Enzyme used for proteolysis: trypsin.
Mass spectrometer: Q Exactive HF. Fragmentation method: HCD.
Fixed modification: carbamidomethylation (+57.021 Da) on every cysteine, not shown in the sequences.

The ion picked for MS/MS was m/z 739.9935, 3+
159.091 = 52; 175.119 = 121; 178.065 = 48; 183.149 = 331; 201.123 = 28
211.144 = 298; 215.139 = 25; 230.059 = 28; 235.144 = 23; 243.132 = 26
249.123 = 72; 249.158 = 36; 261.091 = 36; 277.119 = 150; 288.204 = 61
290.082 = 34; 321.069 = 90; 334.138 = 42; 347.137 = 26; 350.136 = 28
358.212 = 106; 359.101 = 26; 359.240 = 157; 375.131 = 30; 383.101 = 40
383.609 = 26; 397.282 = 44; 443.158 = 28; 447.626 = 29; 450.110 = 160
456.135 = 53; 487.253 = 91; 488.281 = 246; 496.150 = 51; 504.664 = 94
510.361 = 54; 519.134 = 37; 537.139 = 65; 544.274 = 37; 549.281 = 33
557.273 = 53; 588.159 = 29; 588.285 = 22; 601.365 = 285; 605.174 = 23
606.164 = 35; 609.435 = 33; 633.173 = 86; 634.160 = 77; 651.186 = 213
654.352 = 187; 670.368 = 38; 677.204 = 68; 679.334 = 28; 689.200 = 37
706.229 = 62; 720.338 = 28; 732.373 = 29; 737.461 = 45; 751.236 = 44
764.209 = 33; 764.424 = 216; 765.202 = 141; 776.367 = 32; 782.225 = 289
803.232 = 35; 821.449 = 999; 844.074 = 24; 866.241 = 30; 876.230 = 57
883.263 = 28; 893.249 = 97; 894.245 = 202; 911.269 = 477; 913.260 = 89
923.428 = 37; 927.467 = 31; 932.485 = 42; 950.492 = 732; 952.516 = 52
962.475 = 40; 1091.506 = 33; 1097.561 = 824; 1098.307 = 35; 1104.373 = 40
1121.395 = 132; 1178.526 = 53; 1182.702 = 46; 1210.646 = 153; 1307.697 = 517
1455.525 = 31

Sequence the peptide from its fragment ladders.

Since the precursor at m/z 739.9935 has charge 3+, its neutral mass is 2216.959 Da.

Start at 19.018 (water plus a proton) and follow the y series from the C-terminus:
y1 175.119: +156.101 = R
y2 288.204: +113.085 = L/I
y3 359.240: +71.036 = A
y4 488.281: +129.041 = E
y5 601.365: +113.084 = L/I
y6 764.424: +163.059 = Y
y7 821.449: +57.025 = G
y8 950.492: +129.043 = E
y9 1097.561: +147.069 = F
y10 1210.646: +113.085 = L/I
y11 1307.697: +97.051 = P
MH+ exceeds the last y ion by 910.27, corresponding to a gap, left open

b-ion series, N-terminus onward, starting at 1.007 (a proton):
b2 321.069: +320.062 = tentatively C(+57.02) + C(+57.02)
b3 450.110: +129.041 = E
b4 537.139: +87.029 = S
b5 651.186: +114.047 = N
b6 782.225: +131.039 = M
b7 911.269: +129.044 = E
b9 1121.395: +210.126 = possibly L/I + P

Combined: (320.062 Da)ESNMEPLFEGYLEALR. These steps give only the mass of each gap. L is written for L/I.

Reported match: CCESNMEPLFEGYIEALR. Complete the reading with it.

C[+57.0215]C[+57.0215] weighs 320.061, for the gap of 320.062.
Total: 2216.954 Da calculated, 2216.959 Da from the precursor.

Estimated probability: 99%
Matched peaks:
y1	175.119
int(PL-CO)	183.149
int(PL)	211.144
int(IE-CO)	215.139
int(IE)	243.132
int(FE-CO)	249.123
int(ME)	261.091
int(FE)	277.119
y2	288.204
int(CE)	290.082
b2	321.069
int(FEG)	334.138
int(EGY)	350.136
int(PLF)	358.212
y3	359.240
int(NME)	375.131
b3	450.110
int(EPLF)	487.253
y4	488.281
b4-H2O	519.134
b4	537.139
int(PLFEG)	544.274
y9++	549.281
y5	601.365
b5-H2O	633.173
b5-NH3	634.160
b5	651.186
y11++	654.352
b6-H2O	764.209
y6	764.424
b6-NH3	765.202
b6	782.225
y7	821.449
b7-H2O	893.249
b7-NH3	894.245
b7	911.269
y8-H2O	932.485
y8	950.492
y9	1097.561
b9-NH3	1104.373
b9	1121.395
y10	1210.646
y11	1307.697